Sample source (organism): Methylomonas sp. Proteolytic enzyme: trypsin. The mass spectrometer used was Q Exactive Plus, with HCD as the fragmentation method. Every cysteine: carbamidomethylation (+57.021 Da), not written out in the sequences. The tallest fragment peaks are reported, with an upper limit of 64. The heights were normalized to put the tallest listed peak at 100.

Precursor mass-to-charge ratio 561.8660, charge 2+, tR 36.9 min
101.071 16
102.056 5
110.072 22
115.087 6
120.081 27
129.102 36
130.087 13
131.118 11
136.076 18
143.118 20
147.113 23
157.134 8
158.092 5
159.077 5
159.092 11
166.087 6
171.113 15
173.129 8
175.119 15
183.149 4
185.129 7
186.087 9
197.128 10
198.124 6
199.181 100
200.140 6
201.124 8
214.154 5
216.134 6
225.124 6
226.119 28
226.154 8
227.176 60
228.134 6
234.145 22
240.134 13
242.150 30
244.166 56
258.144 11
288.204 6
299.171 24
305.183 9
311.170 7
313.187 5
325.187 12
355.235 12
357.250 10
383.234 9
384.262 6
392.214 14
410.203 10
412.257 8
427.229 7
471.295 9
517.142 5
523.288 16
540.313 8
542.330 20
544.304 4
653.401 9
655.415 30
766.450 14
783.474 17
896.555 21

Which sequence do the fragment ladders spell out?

The neutral mass is 1121.717 Da for the 2+ precursor at m/z 561.8660.

y series (read from the C-terminus; start 19.018, water plus a proton):
y1 147.113: +128.095 = K
y2 244.166: +97.053 = P
y3 357.250: +113.084 = L/I
y4 471.295: +114.045 = N
y5 542.330: +71.035 = A
y6 655.415: +113.085 = L/I
y7 783.474: +128.059 = Q
y8 896.555: +113.081 = L/I
Mass difference, last y ion to MH+: 226.17 = maybe L/I + L/I

From these steps alone: <226.17>LQLANLPK. L stands for leucine or isoleucine, which have the same mass.

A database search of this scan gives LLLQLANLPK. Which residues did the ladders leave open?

LL accounts for the 226.17 gap (calc. 226.168).
Total: 1121.717 Da calculated, 1121.717 Da from the precursor.

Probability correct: 99%
Peaks accounted for: 199.181: a2 | 227.176: b2 | 244.166: y2 | 129.102: y1-H2O | 655.415: y6 | 299.171: LAN internal | 147.113: y1 | 896.555: y8 | 542.330: y5 | 783.474: y7 | 101.071: immonium Q | 766.450: y7-NH3 | 130.087: y1-NH3 | 355.235: LLQ internal | 325.187: NLP internal | 357.250: y3 | 471.295: y4 | 412.257: LANL internal | 226.154: y2-H2O | 427.229: QLAN internal | 313.187: QLA internal